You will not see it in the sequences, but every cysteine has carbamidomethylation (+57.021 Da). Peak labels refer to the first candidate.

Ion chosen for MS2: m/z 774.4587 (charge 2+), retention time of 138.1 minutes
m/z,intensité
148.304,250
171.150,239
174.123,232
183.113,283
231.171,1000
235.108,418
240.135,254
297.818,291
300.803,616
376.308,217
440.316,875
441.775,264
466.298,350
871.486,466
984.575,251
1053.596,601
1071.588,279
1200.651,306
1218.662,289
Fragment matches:
231.171 → y2
235.108 → SF internal
240.135 → b2
466.298 → b4
871.486 → b7
984.575 → b8
1053.596 → b9-H2O
1071.588 → b9
1200.651 → b10-H2O
1218.662 → b10
Candidate peptides:
1. [-17.0265]-QKLLEYILSFVVL - 99%
Elemental formula: C77H122N14O19; Mass error: +1.1 ppm; Share of listed intensity explained: 56%; Backbone bonds with an ion: 7 of 12; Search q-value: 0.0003; From protein: Glycerol-3-phosphate acyltransferase 1, mitochondrial (Gpam, P97564); Position in protein: 816-828; Protein's organism: Rattus norvegicus; Observed mass: 1546.903 Da; Order not shown by the fragments: Q1-K2, E5-I7, V12-L13

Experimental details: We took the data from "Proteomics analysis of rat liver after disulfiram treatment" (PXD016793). Biological source: Rattus norvegicus. Sample details: strain: Sprague-Dawley; material: liver; treatment: disulfiram; dose: 100 mg/kg body weight; medium: standard diet; time: 12 weeks. The proteins had been digested by trypsin. Fragmentation by HCD; spectra measured on Q Exactive.